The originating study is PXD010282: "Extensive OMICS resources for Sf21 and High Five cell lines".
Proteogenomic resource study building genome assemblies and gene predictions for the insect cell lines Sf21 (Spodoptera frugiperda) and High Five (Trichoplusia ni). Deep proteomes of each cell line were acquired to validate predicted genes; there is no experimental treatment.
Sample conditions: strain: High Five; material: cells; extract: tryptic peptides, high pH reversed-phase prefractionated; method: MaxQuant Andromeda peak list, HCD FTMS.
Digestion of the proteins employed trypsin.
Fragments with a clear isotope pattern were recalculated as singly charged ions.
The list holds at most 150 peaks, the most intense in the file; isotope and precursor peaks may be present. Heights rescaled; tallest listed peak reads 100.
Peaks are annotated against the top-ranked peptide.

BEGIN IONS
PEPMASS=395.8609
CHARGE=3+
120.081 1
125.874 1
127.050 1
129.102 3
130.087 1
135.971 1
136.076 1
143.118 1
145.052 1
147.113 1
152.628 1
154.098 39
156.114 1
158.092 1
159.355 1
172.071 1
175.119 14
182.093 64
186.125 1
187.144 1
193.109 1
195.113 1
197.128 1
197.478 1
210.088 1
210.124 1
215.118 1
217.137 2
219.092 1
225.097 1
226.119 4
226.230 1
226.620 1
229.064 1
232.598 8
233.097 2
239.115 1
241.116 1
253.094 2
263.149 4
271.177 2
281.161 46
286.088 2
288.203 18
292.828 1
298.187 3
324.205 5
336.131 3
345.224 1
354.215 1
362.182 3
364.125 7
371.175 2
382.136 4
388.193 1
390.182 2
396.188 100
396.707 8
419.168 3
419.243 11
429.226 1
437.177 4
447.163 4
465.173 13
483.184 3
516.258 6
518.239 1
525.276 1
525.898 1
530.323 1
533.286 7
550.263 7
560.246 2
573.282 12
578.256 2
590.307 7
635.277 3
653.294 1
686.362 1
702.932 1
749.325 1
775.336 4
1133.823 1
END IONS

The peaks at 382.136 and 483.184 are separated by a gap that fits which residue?
Observed difference: 101.048. Matching residue: threonine (T). Residue mass: 101.048.

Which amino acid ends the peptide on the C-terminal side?
Arginine, symbol R.

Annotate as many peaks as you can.
y2 288.203, y1 175.119, b4-H2O 465.173, y5-NH3 573.282, y3 419.243, y5 590.307, b3-H2O 364.125, y4 533.286, y4-NH3 516.258, b3 382.136, b4 483.184, b6-H2O 635.277, y2-NH3 271.177, b5-H2O 578.256, precursor-NH3 3+ 390.182, y1-NH3 158.092, b6 653.294, b7-H2O 749.325, y6-NH3 686.362, y3 2+ 210.124

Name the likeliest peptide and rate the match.
EDHTLGNMIR [very strong, 99%]

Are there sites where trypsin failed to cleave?
None present.

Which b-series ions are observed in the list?
b3, b4 and b6.

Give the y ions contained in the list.
y1, y2, y3, y4 and y5.

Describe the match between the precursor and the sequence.
The m/z calculates to 395.8609, so the error is +0.1 ppm.